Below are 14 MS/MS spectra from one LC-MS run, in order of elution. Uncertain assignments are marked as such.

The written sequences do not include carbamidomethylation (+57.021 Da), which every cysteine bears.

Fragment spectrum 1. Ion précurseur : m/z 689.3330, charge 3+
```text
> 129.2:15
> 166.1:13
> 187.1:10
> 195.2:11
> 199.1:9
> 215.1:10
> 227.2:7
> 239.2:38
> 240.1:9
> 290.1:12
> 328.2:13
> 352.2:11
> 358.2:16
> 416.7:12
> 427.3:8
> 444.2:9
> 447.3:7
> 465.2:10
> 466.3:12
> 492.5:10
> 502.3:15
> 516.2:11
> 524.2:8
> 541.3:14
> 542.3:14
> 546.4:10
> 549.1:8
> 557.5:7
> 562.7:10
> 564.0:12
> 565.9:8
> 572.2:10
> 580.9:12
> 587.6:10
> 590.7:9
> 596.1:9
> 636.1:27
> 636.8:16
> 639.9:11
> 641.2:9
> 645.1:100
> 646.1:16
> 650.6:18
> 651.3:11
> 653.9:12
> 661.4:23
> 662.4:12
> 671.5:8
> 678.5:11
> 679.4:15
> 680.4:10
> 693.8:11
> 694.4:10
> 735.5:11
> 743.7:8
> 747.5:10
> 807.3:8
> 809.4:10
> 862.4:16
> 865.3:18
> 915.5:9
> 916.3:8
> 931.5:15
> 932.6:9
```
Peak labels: 239.2 (b2+), 352.2 (b3+), 358.2 (y3+), 427.3 (y4-H3PO4+), 447.3 (b4-H2O+), 465.2 (b4+), 546.4 (b5-H2O+), 580.9 (b10++), 645.1 (b11++ or y10++), 661.4 (b6-H2O+), 662.4 (b6-H2O+ iso1), 679.4 (b6+ or y6-H3PO4+), 693.8 (y11++), 807.3 (y7-H3PO4+)
ID: HTILVDPNNRQHDS[Phospho]PNK via the M+1 peak
Estimated confidence: firm, 99%
Alternatives: -

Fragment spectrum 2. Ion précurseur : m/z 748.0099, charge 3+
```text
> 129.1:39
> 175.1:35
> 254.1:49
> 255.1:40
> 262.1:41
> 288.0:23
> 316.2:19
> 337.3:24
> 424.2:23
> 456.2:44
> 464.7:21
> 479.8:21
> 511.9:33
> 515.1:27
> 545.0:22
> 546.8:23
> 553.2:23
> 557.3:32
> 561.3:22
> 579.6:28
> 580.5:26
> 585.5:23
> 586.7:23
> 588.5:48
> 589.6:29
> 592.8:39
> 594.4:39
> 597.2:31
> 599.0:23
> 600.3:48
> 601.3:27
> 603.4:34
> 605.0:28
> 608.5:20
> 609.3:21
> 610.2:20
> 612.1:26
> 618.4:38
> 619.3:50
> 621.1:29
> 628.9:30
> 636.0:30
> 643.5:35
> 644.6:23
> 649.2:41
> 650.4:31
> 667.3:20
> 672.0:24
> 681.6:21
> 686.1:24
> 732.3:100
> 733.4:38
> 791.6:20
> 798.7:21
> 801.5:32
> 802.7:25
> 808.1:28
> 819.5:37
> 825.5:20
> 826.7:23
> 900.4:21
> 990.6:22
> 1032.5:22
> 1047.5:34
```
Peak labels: 129.1 (a1+), 175.1 (y1+), 254.1 (b2+), 337.3 (b3-H2O+), 424.2 (b4-H3PO4+), 619.3 (b5+), 732.3 (y8+), 733.4 (y8+ iso1), 798.7 (b18-H3PO4++), 819.5 (y9+), 990.6 (y11+), 1032.5 (b10-H2O+), 1047.5 (y12+)
ID: RPTS[Phospho]PSISGSGSGGNSPSSSAGAR via the M+1 peak
Estimated confidence: tentative, 45%
Alternatives: RPT[Phospho]SPSISGSGSGGNSPSSSAGAR via the M+1 peak (speculative, 15%); RPTSPS[Phospho]ISGSGSGGNSPSSSAGAR via the M+1 peak (speculative, 10%); RPTSPSIS[Phospho]GSGSGGNSPSSSAGAR via the M+1 peak (speculative, 5%)
The peaks do not settle the modification site.

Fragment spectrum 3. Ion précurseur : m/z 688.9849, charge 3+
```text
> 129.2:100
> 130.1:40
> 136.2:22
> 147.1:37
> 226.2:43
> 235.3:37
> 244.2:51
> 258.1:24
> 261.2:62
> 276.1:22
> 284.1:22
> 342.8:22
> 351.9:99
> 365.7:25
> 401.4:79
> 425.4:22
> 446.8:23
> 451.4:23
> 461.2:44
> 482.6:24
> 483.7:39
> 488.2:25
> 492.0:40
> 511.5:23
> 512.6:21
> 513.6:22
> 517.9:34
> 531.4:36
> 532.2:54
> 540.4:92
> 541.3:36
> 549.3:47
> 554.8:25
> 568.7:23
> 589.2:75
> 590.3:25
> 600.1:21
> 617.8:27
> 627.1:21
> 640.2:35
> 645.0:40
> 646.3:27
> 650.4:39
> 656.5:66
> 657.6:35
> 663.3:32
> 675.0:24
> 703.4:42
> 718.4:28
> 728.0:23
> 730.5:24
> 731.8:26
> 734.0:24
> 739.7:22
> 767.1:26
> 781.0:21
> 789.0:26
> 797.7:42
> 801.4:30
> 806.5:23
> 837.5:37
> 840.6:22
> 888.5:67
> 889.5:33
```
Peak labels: 129.2 (a1+ or y1-H2O+), 136.2 (Y immonium), 147.1 (y1+), 261.2 (y2+), 284.1 (b4++), 365.7 (b5++), 401.4 (b6++), 488.2 (y4+), 540.4 (b9-H3PO4++), 568.7 (b10-H3PO4++), 589.2 (y5+ or b9++), 617.8 (b10++), 656.5 (precursor-H3PO4+++), 675.0 (b11++), 703.4 (b12++ or b6-H3PO4+), 797.7 (b15-H3PO4++), 801.4 (b6+), 888.5 (y9+), 889.5 (y9+ iso1)
ID: RRS[Phospho]SYAFNN[Deamidated]GNGATNLNK
Estimated confidence: tentative, 60%
Alternatives: RRS[Phospho]SYAFN[Deamidated]NGNGATNLNK (speculative, 20%)

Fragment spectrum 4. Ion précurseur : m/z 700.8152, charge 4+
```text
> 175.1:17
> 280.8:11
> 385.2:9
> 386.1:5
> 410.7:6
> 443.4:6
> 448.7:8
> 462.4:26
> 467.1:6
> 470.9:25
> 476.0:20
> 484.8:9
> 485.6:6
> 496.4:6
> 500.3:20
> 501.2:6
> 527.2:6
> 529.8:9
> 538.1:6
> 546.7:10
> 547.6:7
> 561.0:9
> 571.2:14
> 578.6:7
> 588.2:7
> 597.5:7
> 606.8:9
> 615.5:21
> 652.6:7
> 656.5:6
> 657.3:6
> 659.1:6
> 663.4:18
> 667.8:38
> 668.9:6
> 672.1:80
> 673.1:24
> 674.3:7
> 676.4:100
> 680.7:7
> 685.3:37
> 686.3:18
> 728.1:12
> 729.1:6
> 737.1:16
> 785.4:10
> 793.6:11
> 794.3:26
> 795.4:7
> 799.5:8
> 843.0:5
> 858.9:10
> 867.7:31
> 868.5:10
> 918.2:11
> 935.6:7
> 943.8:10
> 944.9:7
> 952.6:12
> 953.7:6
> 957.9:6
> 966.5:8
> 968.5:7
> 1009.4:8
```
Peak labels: 175.1 (y1+), 280.8 (y4++), 385.2 (b3+), 448.7 (y11+++), 484.8 (b9-H3PO4++), 496.4 (y8++), 500.3 (b4+), 501.2 (b4+ iso1), 529.8 (y13+++), 546.7 (y9++), 571.2 (b5+), 615.5 (b11-H3PO4++ or y10++), 663.4 (y11-H2O++), 672.1 (y11++ or b18-H3PO4+++), 676.4 (precursor-H3PO4++++), 685.3 (b6+), 686.3 (b6+ iso1), 737.1 (y12++ or b13-H3PO4++), 794.3 (y13++), 867.7 (y14++), 952.6 (y16-H3PO4++), 957.9 (y15++), 968.5 (b9-H3PO4+)
ID: RIDDANIST[Phospho]FNENHTNSTENRDR via the M+1 peak
Estimated confidence: tentative, 55%
Alternatives: RIDDANIS[Phospho]TFNENHTNSTENRDR via the M+1 peak (tentative, 40%)
The peaks do not settle the modification site.

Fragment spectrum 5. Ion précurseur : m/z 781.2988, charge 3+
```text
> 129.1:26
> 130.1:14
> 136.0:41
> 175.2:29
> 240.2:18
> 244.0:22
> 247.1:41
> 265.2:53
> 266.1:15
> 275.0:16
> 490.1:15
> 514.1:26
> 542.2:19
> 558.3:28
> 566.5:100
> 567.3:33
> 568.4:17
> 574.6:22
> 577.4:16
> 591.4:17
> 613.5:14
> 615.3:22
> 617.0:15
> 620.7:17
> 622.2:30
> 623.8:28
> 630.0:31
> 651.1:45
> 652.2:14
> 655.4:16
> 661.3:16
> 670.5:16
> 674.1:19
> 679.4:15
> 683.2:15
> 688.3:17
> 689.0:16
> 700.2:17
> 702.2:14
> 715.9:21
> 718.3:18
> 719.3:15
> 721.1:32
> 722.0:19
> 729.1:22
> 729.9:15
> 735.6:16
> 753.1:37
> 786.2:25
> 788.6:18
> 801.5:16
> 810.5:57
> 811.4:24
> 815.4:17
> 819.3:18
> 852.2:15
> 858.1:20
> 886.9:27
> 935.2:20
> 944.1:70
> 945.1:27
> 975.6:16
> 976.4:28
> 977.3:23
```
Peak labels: 136.0 (Y immonium), 175.2 (y1+), 265.2 (a2+), 566.5 (y9++), 577.4 (y5+), 623.8 (y10++), 651.1 (y16-H3PO4+++), 688.3 (y11++), 753.1 (y12++), 810.5 (y13++), 815.4 (y7+)
ID: EYDS[Phospho]M[Oxidation]DEEDCRHTMSAIR via the M+1 peak
Estimated confidence: fair, 65%
Alternatives: EY[Phospho]DSM[Oxidation]DEEDCRHTMSAIR via the M+1 peak (speculative, 30%)
The peaks do not settle the modification site.

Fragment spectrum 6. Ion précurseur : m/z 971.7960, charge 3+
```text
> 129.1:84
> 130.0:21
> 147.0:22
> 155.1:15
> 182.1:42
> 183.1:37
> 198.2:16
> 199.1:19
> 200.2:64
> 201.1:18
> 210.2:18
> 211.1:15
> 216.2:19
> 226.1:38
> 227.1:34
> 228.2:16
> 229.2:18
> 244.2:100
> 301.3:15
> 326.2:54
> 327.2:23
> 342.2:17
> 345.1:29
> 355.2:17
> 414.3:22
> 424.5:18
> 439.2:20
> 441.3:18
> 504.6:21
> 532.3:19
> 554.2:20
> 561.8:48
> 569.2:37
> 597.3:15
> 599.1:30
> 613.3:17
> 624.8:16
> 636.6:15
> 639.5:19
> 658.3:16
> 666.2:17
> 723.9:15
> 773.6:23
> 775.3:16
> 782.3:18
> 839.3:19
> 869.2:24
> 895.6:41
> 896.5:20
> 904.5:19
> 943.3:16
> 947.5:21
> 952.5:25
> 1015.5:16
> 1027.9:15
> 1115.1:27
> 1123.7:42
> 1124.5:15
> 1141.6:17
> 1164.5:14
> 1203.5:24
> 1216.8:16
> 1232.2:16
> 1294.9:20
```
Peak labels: 129.1 (y1-H2O+), 147.0 (y1+), 200.2 (a2+), 226.1 (y2-H2O+), 244.2 (y2+), 345.1 (y3+), 441.3 (b5-H3PO4+), 561.8 (b11-H3PO4++), 569.2 (b6-H3PO4+), 666.2 (b7-H3PO4+), 723.9 (y13-H2O++), 775.3 (y7+ or b14++), 895.6 (y16-H2O++ or y24+++), 904.5 (y8+ or y16++), 1015.5 (y9-NH3+), 1123.7 (y20++), 1203.5 (b11-NH3+)
ID: QVGSS[Phospho]KPEVIDLDTESDQESTNKTPK via the M+1 peak
Estimated confidence: fair, 80%
Alternatives: -

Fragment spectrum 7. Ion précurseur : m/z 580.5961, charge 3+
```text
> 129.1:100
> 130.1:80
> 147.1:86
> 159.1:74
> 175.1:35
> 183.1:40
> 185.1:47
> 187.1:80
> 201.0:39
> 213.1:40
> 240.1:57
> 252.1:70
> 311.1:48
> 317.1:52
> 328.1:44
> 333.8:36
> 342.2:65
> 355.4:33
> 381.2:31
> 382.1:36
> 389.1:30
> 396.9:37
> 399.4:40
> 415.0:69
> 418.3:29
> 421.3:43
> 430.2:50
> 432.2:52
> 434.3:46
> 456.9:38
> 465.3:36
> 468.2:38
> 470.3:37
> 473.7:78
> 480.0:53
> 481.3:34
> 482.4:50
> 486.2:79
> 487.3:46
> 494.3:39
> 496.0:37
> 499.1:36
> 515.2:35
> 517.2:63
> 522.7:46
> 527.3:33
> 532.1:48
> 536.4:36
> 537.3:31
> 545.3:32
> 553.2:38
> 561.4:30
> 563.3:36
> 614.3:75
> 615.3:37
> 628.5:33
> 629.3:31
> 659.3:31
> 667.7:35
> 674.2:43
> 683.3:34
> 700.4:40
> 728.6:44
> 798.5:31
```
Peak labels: 147.1 (y1+), 187.1 (b2+), 317.1 (y3+), 430.2 (y4+), 517.2 (y5+), 563.3 (b10++), 614.3 (y6+), 615.3 (y6+ iso1), 728.6 (y13++)
ID: VSPDDSQDNS[Phospho]PSLGIK via the M+1 peak
Estimated confidence: fair, 75%
Alternatives: VS[Phospho]PDDSQDNSPSLGIK via the M+1 peak (speculative, 15%); VSPDDS[Phospho]QDNSPSLGIK via the M+1 peak (speculative, 10%)
The peaks do not settle the modification site.

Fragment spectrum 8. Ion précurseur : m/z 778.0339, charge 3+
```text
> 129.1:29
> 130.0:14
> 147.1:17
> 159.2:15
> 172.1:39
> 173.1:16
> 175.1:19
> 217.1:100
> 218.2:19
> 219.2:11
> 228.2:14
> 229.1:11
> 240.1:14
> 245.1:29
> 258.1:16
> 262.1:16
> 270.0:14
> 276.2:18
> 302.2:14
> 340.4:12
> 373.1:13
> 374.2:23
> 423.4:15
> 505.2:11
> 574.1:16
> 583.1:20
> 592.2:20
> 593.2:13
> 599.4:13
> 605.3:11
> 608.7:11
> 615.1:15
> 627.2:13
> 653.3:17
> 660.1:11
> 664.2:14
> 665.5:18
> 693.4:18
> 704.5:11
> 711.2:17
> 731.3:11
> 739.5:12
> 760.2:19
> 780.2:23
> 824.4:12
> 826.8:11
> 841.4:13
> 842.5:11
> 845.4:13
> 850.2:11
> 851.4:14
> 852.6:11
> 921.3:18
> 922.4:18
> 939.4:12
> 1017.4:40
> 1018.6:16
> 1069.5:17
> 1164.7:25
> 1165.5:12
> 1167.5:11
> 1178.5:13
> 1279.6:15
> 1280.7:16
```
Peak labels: 129.1 (a1+), 175.1 (y1+), 228.2 (b2+), 374.2 (y3+), 423.4 (y7++), 583.1 (y10++), 664.2 (b6-H2O+), 841.4 (b9-H3PO4+), 845.4 (y7+), 939.4 (b9+), 1017.4 (y9+), 1018.6 (y9+ iso1), 1069.5 (b11-H3PO4+), 1164.7 (y10+), 1165.5 (y10+ iso1), 1167.5 (b11+), 1279.6 (y11+)
ID: RAS[Phospho]DATLGSIDFGDDENIAKR via the M+1 peak
Estimated confidence: fair, 65%
Alternatives: RASDAT[Phospho]LGSIDFGDDENIAKR via the M+1 peak (speculative, 20%); RASDATLGS[Phospho]IDFGDDENIAKR via the M+1 peak (speculative, 10%)
The peaks do not settle the modification site.

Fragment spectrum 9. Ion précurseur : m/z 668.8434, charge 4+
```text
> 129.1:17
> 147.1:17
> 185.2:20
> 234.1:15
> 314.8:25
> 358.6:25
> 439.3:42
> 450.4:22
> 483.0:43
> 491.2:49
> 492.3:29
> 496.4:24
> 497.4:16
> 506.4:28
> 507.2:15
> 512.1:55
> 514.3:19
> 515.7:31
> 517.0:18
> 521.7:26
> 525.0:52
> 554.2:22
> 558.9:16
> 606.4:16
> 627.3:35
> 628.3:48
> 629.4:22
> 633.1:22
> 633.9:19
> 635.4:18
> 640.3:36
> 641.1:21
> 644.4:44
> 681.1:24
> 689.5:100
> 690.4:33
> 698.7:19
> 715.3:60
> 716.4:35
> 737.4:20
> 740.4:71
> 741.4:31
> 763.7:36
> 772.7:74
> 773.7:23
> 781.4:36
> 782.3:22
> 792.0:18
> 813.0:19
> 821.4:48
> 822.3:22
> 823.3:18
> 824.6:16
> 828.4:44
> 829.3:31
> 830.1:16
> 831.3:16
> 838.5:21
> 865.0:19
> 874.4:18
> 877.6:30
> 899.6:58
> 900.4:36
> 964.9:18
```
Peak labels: 129.1 (y1-H2O+), 147.1 (y1+), 234.1 (y2+), 439.3 (b7++), 450.4 (y9++), 491.2 (y5+), 496.4 (b8++), 514.3 (b4+), 525.0 (b9++ or b13+++), 627.3 (b5+), 628.3 (y6+), 629.4 (y6+ iso1), 644.4 (precursor-H3PO4++++), 689.5 (b12-H3PO4++), 715.3 (y7+), 716.4 (y7+ iso1), 740.4 (b6+), 741.4 (b6+ iso1), 763.7 (y14++ or y15-H3PO4++), 781.4 (b14-H3PO4++), 792.0 (y16-H3PO4++), 821.4 (b14-H2O++), 828.4 (y8+), 899.6 (y9+), 900.4 (y9+ iso1)
ID: DREILLHNGPYS[Phospho]PSLALSHGLSSK via the M+1 peak
Estimated confidence: fair, 80%
Alternatives: DREILLHNGPYSPS[Phospho]LALSHGLSSK via the M+1 peak (speculative, 10%); DREILLHNGPY[Phospho]SPSLALSHGLSSK via the M+1 peak (speculative, 5%)
The peaks do not settle the modification site.

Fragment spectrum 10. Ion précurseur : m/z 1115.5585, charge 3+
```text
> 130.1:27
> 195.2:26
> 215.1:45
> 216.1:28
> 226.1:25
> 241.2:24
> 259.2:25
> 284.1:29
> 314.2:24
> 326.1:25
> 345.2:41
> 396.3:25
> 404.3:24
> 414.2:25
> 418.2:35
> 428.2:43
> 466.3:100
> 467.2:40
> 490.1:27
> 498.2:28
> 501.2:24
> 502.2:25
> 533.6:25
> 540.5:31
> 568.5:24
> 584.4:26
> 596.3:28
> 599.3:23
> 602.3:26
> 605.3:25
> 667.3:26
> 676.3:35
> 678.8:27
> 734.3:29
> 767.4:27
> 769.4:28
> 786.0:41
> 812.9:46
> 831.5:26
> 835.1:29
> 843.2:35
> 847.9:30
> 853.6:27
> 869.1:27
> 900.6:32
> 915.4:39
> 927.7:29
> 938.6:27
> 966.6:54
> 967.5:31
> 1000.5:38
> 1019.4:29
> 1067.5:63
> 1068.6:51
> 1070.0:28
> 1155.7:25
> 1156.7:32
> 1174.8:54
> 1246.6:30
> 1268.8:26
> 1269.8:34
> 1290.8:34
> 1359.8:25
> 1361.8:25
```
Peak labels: 130.1 (y1-NH3+), 215.1 (b4++), 345.2 (y3+), 414.2 (y4-H3PO4+), 428.2 (b4+), 466.3 (y9-H3PO4++), 501.2 (y5-H3PO4+), 599.3 (y5+), 602.3 (y11++), 786.0 (b15++), 843.2 (b16++), 853.6 (b8+), 966.6 (b9+), 967.5 (b9+ iso1), 1067.5 (b10+), 1068.6 (b10+ iso1), 1268.8 (b12+)
ID: AVTRPQLSLTSNSNTDLALASSSTDTLSS[Phospho]PTK via the M+1 peak
Estimated confidence: good, 90%
Alternatives: AVTRPQLSLTSNSNTDLALASSSTDTLS[Phospho]SPTK via the M+1 peak (speculative, 10%)
The peaks do not settle the modification site.

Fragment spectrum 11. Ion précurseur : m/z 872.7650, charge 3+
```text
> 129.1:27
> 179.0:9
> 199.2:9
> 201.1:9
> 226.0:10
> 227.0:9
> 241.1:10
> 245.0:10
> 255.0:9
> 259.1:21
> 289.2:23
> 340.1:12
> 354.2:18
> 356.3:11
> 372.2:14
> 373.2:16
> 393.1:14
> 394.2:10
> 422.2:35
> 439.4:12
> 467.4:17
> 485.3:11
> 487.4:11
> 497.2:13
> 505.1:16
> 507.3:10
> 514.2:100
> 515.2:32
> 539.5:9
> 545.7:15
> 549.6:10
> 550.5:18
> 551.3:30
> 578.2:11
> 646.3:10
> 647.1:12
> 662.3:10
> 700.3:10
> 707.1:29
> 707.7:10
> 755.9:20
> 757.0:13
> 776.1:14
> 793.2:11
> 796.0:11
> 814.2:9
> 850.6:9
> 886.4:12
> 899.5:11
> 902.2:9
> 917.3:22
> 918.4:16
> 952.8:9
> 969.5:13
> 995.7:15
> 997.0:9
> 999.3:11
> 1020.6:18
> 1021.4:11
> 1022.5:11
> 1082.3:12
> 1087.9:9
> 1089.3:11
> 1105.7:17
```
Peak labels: 241.1 (b2-H2O+), 259.1 (b2+), 289.2 (y2+), 354.2 (b3-H2O+), 372.2 (b3+), 485.3 (b4+), 514.2 (y4+), 515.2 (y4+ iso1), 755.9 (y12++), 1020.6 (y8+), 1105.7 (b10+)
ID: EELLAKPPVQPPES[Phospho]PFFDPQNR via the M+1 peak
Estimated confidence: firm, 99%
Alternatives: -

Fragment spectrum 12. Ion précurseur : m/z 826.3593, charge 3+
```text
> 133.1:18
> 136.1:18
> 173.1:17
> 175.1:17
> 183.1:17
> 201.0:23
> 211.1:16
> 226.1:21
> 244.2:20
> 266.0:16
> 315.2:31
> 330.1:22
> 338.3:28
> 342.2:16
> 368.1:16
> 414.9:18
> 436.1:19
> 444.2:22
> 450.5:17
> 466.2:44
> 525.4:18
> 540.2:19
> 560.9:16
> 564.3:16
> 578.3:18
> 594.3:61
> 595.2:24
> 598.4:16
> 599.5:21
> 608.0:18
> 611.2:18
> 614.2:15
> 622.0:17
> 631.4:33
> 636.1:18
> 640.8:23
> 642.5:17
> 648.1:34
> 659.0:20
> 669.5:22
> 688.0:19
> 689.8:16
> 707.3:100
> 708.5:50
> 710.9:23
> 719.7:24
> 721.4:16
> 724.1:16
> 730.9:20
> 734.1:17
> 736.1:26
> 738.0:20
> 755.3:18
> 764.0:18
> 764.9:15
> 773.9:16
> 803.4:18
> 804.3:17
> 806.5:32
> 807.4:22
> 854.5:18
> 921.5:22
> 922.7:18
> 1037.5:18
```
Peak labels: 136.1 (Y immonium), 175.1 (y1+), 315.2 (b3+), 338.3 (y2+), 444.2 (b4+), 466.2 (y3+), 540.2 (b5-NH3+), 594.3 (y4+), 595.2 (y4+ iso1), 640.8 (y10++), 707.3 (y5+), 806.5 (y6+), 921.5 (y7+)
ID: NSLELELS[Phospho]DDDEDDVLQQYR via the M+1 peak
Estimated confidence: firm, 98%
Alternatives: -

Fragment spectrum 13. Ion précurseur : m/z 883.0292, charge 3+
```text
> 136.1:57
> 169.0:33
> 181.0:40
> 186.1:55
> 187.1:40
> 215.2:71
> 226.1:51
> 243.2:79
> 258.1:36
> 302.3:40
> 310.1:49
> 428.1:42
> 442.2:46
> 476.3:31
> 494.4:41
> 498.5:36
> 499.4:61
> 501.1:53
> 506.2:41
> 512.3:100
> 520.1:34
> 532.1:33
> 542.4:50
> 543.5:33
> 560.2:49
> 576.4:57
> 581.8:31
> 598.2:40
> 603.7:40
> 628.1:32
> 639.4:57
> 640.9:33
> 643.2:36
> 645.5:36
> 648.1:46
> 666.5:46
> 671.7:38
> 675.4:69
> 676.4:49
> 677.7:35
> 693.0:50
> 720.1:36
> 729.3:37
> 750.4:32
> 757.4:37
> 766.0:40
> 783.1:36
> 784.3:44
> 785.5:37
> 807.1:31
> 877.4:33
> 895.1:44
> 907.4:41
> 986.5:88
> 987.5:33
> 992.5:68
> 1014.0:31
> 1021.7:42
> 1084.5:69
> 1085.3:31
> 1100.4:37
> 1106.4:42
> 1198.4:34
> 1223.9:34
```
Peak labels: 136.1 (Y immonium), 310.1 (y2+), 512.3 (y4+), 675.4 (y5+), 877.4 (y7+), 986.5 (b18++ or b10-H3PO4+), 1084.5 (b10+), 1085.3 (b10+ iso1)
ID: DKDS[Phospho]AADADDLESELNAMYSDYK via the M+1 peak
Estimated confidence: fair, 65%
Alternatives: -

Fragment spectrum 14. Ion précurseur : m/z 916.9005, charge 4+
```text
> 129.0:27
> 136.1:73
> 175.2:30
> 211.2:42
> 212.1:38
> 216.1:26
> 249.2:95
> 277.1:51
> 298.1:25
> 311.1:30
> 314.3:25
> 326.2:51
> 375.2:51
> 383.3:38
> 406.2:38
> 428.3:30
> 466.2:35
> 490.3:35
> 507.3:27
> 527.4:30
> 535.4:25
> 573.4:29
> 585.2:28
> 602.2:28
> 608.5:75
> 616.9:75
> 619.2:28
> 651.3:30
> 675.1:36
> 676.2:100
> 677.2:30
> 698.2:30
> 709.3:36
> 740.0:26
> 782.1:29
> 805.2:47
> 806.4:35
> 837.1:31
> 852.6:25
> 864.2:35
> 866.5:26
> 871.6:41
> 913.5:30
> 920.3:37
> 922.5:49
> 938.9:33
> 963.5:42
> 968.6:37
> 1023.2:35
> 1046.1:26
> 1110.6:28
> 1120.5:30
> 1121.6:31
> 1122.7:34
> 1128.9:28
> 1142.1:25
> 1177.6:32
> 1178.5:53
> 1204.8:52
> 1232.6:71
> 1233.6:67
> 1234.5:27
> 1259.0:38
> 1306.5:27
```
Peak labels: 136.1 (Y immonium), 175.2 (y1+), 249.2 (a2+), 277.1 (b2+), 375.2 (y3+), 406.2 (b3+), 490.3 (y4+), 507.3 (a4+), 602.2 (y5-NH3+), 619.2 (y5+), 676.2 (y6+), 677.2 (y6+ iso1), 805.2 (y7+), 913.5 (y16++), 920.3 (y8+), 968.6 (b17++), 1120.5 (b9+)
ID: YLEENDKDLLDFAGTNPLDGIDS[Phospho]QDEGEDAER via the M+1 peak
Estimated confidence: good, 90%
Alternatives: -

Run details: Source species: Saccharomyces cerevisiae. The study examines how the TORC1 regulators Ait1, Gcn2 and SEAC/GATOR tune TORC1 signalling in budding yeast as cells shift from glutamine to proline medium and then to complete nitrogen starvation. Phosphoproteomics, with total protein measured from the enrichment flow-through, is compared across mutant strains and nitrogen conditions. Digested with trypsin. Tandem mass spectra were obtained on Orbitrap Fusion Lumos. Low-resolution MS/MS; allow 0.5 m/z on fragment masses.